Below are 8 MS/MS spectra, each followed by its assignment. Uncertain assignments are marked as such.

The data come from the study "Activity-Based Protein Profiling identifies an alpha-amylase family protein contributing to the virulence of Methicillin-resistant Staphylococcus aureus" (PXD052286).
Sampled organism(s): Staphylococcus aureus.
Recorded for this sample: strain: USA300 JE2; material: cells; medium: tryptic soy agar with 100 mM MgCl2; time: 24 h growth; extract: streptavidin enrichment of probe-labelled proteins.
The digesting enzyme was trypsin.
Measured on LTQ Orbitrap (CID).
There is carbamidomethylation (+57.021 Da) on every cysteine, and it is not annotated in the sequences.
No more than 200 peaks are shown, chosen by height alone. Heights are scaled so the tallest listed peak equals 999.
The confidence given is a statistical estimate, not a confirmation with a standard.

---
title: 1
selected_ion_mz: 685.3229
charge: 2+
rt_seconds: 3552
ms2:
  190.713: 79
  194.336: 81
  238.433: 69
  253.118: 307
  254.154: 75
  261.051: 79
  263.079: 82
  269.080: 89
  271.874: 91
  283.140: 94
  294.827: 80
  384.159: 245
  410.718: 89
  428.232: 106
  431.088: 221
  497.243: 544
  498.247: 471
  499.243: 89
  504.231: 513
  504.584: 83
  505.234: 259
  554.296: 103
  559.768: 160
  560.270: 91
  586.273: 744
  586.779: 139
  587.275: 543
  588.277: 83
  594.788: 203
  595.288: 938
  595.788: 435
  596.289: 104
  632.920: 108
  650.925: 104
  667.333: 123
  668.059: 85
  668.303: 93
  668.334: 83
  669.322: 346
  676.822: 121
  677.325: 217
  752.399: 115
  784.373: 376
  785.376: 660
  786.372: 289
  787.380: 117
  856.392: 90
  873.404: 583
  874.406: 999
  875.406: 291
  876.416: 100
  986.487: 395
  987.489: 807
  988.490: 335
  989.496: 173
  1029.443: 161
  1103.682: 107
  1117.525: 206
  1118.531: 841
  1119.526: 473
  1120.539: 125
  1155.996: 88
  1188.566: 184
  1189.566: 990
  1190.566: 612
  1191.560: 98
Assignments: y2+ = 253.118 | y3+ = 384.159 | y4+ = 497.243 | b5+ = 586.273 | b5+ 13C = 587.275 | b5+ 13C2 = 588.277 | b6-H2O+ = 667.333 | b6-H2O+ 13C = 668.334 | y7+ = 784.373 | b8+ = 873.404 | b9+ = 986.487 | b10+ = 1117.525 | b11+ = 1188.566
Assignment: ELVDEVGMLMAY [good, 90%]
Share of listed intensity explained: 25%; Observed mass: 1368.631 Da; Specificity: one end was not made by the enzyme

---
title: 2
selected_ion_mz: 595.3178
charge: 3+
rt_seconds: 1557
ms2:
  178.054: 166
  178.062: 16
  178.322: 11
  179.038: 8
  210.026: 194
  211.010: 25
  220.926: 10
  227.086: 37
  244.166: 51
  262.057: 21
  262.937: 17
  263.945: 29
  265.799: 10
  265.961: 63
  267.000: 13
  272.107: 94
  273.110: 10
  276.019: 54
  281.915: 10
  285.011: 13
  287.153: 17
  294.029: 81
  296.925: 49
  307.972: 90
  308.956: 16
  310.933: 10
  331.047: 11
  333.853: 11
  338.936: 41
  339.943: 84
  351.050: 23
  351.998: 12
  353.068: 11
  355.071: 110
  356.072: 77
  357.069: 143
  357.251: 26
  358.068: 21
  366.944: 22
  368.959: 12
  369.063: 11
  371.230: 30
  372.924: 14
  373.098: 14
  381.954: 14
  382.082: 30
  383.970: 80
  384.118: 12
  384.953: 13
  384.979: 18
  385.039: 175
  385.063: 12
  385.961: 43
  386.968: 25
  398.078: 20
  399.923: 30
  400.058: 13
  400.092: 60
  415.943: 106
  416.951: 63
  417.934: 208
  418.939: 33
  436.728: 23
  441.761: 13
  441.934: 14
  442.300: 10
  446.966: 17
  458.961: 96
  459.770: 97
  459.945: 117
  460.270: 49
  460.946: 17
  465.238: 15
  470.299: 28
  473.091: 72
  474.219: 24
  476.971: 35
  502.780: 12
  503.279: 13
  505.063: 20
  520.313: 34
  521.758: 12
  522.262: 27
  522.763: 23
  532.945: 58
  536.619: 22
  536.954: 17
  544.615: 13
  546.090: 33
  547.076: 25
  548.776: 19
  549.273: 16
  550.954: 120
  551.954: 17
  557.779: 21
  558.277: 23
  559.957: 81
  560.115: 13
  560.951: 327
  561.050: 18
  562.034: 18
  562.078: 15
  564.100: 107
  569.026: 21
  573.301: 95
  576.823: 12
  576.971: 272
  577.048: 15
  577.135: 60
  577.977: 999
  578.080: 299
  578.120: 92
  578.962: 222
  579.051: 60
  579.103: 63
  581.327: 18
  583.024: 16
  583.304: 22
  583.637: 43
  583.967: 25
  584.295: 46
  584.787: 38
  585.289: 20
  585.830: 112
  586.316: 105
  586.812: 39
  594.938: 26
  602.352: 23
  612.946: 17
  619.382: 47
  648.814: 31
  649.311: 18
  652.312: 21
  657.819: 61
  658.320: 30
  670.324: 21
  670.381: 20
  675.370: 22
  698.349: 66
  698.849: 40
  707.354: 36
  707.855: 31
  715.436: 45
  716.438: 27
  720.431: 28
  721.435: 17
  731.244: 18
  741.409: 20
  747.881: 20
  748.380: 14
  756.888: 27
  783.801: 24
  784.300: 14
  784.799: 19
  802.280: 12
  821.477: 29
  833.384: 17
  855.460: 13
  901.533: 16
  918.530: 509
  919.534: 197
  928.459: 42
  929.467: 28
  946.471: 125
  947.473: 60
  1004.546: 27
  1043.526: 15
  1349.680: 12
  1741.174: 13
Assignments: a3+ = 244.166 | y5++ = 287.153 | b4+ = 371.230 | y8++ = 436.728 | y9++ = 465.238 | b5+ = 470.299 | y10++ = 522.262 | y10++ 13C = 522.763 | y11-H2O++ = 548.776 | y11-H2O++ 13C = 549.273 | y11++ = 557.779 | y11++ 13C = 558.277 | y5+ = 573.301 | b6-H2O+ = 581.327 | y12-H2O++ = 584.295 | y12-NH3++ = 584.787 | y12-NH3++ 13C = 585.289 | y13-H2O++ = 648.814 | y13-H2O++ 13C = 649.311 | y13++ = 657.819 | y13++ 13C = 658.320 | b7+ = 670.381 | y14-H2O++ = 698.349 | y14-H2O++ 13C = 698.849 | y14++ = 707.354 | y14++ 13C = 707.855 | b8+ = 741.409 | y15-H2O++ = 747.881 | y15-H2O++ 13C = 748.380 | y15++ = 756.888 | b9+ = 855.460
Assignment: ASIVVEAANGPTTPEATR [speculative, 25%] or another sequence or form [fair, 75%]
Observed mass: 1782.932 Da

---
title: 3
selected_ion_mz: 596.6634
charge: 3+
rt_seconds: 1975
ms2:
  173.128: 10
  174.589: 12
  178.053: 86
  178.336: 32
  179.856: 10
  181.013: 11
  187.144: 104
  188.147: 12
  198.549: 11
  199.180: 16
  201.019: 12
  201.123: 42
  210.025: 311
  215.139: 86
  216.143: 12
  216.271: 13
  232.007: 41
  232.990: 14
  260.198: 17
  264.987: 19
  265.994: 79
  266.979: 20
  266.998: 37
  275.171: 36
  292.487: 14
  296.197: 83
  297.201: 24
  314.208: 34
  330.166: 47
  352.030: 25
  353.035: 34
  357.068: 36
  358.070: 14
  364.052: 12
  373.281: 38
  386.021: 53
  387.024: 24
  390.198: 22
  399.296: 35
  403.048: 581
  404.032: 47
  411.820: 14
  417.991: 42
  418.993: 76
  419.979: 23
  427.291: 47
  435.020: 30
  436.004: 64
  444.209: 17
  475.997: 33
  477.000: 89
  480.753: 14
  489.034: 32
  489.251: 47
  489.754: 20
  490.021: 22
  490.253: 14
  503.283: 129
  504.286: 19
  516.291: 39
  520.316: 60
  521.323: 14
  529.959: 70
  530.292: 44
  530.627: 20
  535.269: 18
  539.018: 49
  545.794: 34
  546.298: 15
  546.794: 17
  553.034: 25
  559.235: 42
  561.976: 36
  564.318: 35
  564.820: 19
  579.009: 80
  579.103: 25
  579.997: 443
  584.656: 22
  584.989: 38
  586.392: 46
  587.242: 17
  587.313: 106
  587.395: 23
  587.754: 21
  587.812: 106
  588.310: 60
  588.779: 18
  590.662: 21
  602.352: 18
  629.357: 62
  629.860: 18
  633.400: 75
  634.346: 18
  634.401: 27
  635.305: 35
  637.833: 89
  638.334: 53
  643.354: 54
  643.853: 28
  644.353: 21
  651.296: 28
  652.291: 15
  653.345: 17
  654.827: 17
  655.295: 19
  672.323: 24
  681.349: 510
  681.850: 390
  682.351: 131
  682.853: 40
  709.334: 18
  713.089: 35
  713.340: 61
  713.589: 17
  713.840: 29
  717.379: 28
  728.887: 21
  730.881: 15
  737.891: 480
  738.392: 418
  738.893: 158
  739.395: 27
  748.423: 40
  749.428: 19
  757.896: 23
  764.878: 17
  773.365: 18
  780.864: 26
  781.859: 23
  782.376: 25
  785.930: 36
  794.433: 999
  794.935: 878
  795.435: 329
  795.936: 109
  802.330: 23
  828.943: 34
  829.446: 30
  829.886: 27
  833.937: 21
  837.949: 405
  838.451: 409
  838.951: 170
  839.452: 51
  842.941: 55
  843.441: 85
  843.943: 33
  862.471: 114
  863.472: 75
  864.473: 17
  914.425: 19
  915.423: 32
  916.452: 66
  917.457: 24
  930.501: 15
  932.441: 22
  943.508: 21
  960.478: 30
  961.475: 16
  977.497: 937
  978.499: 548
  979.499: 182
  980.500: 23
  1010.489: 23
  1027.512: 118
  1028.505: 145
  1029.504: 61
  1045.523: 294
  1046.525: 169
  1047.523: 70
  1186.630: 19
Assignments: a2+ = 173.128 | b2+ = 201.123 | y3+ = 275.171 | b3-H2O+ = 296.197 | b3-H2O+ 13C = 297.201 | b3+ = 314.208 | y4+ = 390.198 | a4+ = 399.296 | b4+ = 427.291 | y9++ = 480.753 | y5+ = 503.283 | y5+ 13C = 504.286 | y15+++ = 529.959 | y15+++ 13C = 530.292 | y15+++ 13C2 = 530.627 | y11++ = 587.313 | y11++ 13C = 587.812 | y11++ 13C2 = 588.310 | precursor-H2O+++ = 590.662 | y6+ = 602.352 | b12-H2O++ = 634.346 | y12++ = 637.833 | y12++ 13C = 638.334 | b12++ = 643.354 | b12++ 13C = 643.853 | b12++ 13C2 = 644.353 | y13++ = 681.349 | y13++ 13C = 681.850 | y13++ 13C2 = 682.351 | y13++ 13C3 = 682.853 | y7+ = 717.379 | y14-H2O++ = 728.887 | y14++ = 737.891 | y14++ 13C = 738.392 | y14++ 13C2 = 738.893 | y14++ 13C3 = 739.395 | y15++ = 794.433 | y15++ 13C = 794.935 | y15++ 13C2 = 795.435 | y15++ 13C3 = 795.936 | y16-H2O++ = 828.943 | y16-H2O++ 13C = 829.446 | y16++ = 837.949 | y16++ 13C = 838.451 | y16++ 13C2 = 838.951 | y16++ 13C3 = 839.452 | b9+ = 943.508 | b11+ = 1186.630
Assignment: ISLLSTNVDKDVIDAGK [firm, 99%]
Share of listed intensity explained: 48%; Observed mass: 1786.968 Da; Specificity: one end was not made by the enzyme

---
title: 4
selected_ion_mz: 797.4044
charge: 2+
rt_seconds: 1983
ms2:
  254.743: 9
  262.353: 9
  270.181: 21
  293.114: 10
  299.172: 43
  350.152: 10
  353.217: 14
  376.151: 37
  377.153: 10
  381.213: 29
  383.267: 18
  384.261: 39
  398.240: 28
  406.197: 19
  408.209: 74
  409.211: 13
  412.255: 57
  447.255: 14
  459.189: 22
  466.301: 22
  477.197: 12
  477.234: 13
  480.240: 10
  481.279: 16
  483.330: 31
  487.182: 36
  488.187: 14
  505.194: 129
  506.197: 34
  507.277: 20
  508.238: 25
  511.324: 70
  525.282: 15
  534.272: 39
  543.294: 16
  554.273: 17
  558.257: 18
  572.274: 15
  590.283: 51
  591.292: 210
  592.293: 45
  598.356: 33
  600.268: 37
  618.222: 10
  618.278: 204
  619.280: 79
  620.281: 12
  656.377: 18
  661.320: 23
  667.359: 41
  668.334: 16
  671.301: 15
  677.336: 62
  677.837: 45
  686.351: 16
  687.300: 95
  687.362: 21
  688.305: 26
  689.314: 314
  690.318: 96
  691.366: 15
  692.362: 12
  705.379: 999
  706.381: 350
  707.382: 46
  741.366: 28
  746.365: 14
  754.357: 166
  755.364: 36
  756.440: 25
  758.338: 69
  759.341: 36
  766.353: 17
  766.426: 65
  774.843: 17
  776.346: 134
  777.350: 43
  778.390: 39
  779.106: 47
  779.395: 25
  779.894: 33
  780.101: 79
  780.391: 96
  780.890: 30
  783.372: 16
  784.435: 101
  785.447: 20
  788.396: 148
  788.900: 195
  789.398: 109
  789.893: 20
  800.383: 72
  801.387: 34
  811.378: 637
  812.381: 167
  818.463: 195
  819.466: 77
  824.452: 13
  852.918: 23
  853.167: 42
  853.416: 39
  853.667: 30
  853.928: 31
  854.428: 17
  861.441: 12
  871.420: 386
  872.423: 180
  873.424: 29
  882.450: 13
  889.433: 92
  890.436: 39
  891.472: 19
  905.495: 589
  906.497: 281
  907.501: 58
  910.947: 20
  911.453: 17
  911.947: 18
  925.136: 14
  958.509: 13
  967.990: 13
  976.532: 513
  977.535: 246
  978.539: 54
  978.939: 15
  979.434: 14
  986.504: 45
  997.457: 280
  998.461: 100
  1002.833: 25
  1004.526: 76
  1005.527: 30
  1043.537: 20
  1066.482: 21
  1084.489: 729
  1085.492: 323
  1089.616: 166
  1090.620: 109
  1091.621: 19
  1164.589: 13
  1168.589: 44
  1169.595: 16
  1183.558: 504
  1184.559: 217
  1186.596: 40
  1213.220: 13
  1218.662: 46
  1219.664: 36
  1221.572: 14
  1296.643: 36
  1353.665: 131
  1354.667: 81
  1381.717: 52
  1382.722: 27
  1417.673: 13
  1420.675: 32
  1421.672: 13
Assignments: int(YE) = 293.114 | b3+ = 376.151 | b3+ 13C = 377.153 | int(YEL) = 406.197 | y4+ = 408.209 | y4+ 13C = 409.211 | a4+ = 477.197 | int(YELA) = 477.234 | b4-H2O+ = 487.182 | b4-H2O+ 13C = 488.187 | b4+ = 505.194 | b4+ 13C = 506.197 | y5+ = 507.277 | a5+ = 590.283 | b5-H2O+ = 600.268 | b5+ = 618.278 | b5+ 13C = 619.280 | b5+ 13C2 = 620.281 | a6+ = 661.320 | b6-H2O+ = 671.301 | y7-H2O+ = 687.362 | b6+ = 689.314 | b6+ 13C = 690.318 | y13++ = 691.366 | y7+ = 705.379 | y7+ 13C = 706.381 | y7+ 13C2 = 707.382 | b7-H2O+ = 758.338 | b7-H2O+ 13C = 759.341 | b7+ = 776.346 | b7+ 13C = 777.350 | precursor-H2O++ = 788.396 | precursor-H2O++ 13C = 788.900 | precursor-H2O++ 13C2 = 789.398 | precursor-H2O++ 13C3 = 789.893 | y8+ = 818.463 | y8+ 13C = 819.466 | a8+ = 861.441 | b8-H2O+ = 871.420 | b8-H2O+ 13C = 872.423 | b8-H2O+ 13C2 = 873.424 | b8+ = 889.433 | b8+ 13C = 890.436 | y9+ = 905.495 | y9+ 13C = 906.497 | y9+ 13C2 = 907.501 | y10+ = 976.532 | y10+ 13C = 977.535 | y10+ 13C2 = 978.539 | y11+ = 1089.616 | y11+ 13C = 1090.620 | y11+ 13C2 = 1091.621 | b11-H2O+ = 1168.589 | b11-H2O+ 13C = 1169.595 | b11+ = 1186.596 | y12+ = 1218.662 | y12+ 13C = 1219.664 | y13+ = 1381.717 | y13+ 13C = 1382.722
Assignment: PDYELASIPTVSSSK [firm, 99%]
Share of listed intensity explained: 53%; Observed mass: 1592.794 Da

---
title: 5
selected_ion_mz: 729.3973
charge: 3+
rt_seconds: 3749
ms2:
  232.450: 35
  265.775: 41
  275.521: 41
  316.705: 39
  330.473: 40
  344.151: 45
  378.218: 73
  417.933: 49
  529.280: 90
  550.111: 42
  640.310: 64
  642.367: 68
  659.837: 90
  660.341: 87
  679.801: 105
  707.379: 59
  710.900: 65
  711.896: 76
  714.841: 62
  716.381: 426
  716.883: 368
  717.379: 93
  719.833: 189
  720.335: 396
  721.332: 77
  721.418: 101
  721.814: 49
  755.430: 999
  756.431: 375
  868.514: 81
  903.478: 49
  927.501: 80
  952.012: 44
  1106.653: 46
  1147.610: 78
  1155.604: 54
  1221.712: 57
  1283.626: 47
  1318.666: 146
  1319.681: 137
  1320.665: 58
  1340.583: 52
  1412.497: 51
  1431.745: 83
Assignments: y7++ = 378.218 | b5+ = 529.280 | b6+ = 642.367 | y7+ = 755.430 | y7+ 13C = 756.431 | y8+ = 868.514 | b9+ = 927.501 | b11+ = 1155.604 | b12+ = 1318.666 | b12+ 13C = 1319.681 | b13+ = 1431.745
Assignment: GVQLMLDAVIDYLPSPLDVK [good, 90%]
Share of listed intensity explained: 41%; Observed mass: 2185.170 Da

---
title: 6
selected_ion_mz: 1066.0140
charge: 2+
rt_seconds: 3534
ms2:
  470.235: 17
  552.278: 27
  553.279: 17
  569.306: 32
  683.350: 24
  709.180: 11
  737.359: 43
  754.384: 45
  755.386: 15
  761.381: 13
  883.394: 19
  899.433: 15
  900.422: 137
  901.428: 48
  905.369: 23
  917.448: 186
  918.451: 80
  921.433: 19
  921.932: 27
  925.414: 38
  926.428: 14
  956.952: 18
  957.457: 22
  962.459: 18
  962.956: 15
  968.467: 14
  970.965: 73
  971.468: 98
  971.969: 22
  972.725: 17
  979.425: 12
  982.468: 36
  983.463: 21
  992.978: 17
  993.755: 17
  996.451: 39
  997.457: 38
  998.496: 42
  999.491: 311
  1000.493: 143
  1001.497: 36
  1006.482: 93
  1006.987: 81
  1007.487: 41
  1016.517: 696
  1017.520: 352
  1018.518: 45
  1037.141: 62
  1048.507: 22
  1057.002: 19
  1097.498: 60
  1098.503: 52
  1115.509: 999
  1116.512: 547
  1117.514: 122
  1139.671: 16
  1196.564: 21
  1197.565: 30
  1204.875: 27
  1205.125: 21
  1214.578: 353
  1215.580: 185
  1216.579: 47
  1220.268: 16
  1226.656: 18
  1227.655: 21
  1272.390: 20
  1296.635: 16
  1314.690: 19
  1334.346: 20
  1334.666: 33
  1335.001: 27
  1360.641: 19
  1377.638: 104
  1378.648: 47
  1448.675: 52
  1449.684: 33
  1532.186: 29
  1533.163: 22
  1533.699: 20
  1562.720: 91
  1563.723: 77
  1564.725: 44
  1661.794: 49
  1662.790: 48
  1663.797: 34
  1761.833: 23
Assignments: b5+ = 470.235 | b6-NH3+ = 552.278 | b6-NH3+ 13C = 553.279 | b6+ = 569.306 | b7+ = 683.350 | b8-NH3+ = 737.359 | b8+ = 754.384 | b8+ 13C = 755.386 | b9-H2O+ = 899.433 | b9-NH3+ = 900.422 | b9-NH3+ 13C = 901.428 | y8+ = 905.369 | b9+ = 917.448 | b9+ 13C = 918.451 | b10-H2O+ = 998.496 | b10-NH3+ = 999.491 | b10-NH3+ 13C = 1000.493 | b10-NH3+ 13C2 = 1001.497 | b10+ = 1016.517 | b10+ 13C = 1017.520 | b10+ 13C2 = 1018.518 | precursor-H2O++ = 1057.002 | y10-H2O+ = 1097.498 | y10-H2O+ 13C = 1098.503 | y10+ = 1115.509 | y10+ 13C = 1116.512 | y10+ 13C2 = 1117.514 | y11-H2O+ = 1196.564 | y11-H2O+ 13C = 1197.565 | y11+ = 1214.578 | y11+ 13C = 1215.580 | y11+ 13C2 = 1216.579 | b12+ = 1226.656 | b12+ 13C = 1227.655 | y12+ = 1377.638 | y12+ 13C = 1378.648 | y13+ = 1448.675 | y13+ 13C = 1449.684 | y14+ = 1562.720 | y14+ 13C = 1563.723 | y14+ 13C2 = 1564.725 | y15+ = 1661.794 | y15+ 13C = 1662.790 | y15+ 13C2 = 1663.797
Assignment: GNAQVVNAYVPLSEMFGYAT [good, 90%]
Share of listed intensity explained: 81%; Observed mass: 2130.013 Da; Specificity: one end was not made by the enzyme

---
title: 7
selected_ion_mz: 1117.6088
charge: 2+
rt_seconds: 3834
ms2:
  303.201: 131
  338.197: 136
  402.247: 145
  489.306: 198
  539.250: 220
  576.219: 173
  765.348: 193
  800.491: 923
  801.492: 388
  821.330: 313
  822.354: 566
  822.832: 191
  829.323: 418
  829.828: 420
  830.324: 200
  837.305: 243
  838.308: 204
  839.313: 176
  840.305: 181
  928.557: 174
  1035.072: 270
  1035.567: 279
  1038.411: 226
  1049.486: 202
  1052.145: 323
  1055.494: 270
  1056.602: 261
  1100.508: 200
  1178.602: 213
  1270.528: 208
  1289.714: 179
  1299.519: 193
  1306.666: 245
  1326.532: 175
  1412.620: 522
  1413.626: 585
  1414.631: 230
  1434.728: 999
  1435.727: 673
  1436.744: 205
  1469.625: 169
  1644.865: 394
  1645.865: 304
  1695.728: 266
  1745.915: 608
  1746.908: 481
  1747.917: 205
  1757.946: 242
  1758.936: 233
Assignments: y4+ = 489.306 | y7+ = 800.491 | y7+ 13C = 801.492 | y8+ = 928.557 | y9+ = 1056.602 | b11+ = 1178.602 | b12+ = 1306.666 | b13+ = 1434.728 | b13+ 13C = 1435.727 | b15+ = 1644.865 | b15+ 13C = 1645.865 | b16+ = 1745.915 | b16+ 13C = 1746.908 | b16+ 13C2 = 1747.917 | y16+ = 1757.946 | y16+ 13C = 1758.936
Assignment: TLVYPGFATDLQQPITPLLF [good, 90%]
Share of listed intensity explained: 44%; Observed mass: 2233.203 Da; Specificity: one end was not made by the enzyme

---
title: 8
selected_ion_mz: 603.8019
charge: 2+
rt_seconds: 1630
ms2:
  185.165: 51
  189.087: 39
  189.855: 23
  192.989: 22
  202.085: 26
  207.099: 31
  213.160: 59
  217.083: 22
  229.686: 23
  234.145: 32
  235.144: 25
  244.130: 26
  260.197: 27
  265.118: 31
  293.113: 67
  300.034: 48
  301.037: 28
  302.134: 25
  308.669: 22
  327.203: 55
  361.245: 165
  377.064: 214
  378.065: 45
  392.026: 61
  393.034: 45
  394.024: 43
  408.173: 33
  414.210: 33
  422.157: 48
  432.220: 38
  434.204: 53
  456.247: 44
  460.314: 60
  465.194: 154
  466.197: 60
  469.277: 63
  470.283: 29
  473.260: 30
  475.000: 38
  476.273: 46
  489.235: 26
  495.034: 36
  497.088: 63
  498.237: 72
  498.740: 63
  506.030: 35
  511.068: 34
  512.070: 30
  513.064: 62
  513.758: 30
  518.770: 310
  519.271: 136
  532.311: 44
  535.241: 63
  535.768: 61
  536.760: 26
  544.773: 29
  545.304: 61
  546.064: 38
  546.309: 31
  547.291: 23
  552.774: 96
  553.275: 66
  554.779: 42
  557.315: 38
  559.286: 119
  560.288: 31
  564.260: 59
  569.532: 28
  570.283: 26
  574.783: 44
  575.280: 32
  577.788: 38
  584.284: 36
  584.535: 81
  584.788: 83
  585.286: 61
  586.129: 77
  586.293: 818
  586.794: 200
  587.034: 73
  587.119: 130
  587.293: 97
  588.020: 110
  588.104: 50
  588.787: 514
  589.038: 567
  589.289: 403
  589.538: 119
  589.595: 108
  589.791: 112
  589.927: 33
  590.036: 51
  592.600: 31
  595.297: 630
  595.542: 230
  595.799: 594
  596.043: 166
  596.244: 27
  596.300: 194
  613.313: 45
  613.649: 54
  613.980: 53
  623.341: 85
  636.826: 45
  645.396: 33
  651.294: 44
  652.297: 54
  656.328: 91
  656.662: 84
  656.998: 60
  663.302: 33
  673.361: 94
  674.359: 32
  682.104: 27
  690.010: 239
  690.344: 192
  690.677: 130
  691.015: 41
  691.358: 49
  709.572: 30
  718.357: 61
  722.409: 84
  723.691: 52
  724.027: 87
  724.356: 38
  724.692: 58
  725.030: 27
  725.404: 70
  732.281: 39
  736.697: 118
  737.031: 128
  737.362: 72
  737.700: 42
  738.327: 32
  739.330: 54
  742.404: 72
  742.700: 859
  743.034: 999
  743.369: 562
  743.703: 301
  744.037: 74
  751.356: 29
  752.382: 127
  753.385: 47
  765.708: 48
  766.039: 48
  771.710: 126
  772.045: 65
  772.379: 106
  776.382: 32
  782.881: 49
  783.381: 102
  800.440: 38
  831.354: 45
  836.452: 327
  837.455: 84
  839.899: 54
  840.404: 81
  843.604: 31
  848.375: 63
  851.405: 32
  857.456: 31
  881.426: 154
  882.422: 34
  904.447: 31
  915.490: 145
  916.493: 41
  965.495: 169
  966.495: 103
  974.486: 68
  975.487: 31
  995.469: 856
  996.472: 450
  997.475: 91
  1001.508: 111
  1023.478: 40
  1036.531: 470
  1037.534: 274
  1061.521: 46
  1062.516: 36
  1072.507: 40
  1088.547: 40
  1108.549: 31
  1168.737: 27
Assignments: y2-H2O+ = 189.087 | y2+ = 207.099 | y5+ = 408.173 | y6+ = 465.194 | y6+ 13C = 466.197 | b6+ = 469.277 | b6+ 13C = 470.283 | y7+ = 564.260 | y8+ = 651.294 | y9+ = 738.327 | b9+ = 742.404 | y10+ = 851.405
Assignment: AIGGGLSSVGGGSST [fair, 65%] or another sequence or form [speculative, 35%]
Observed mass: 1205.589 Da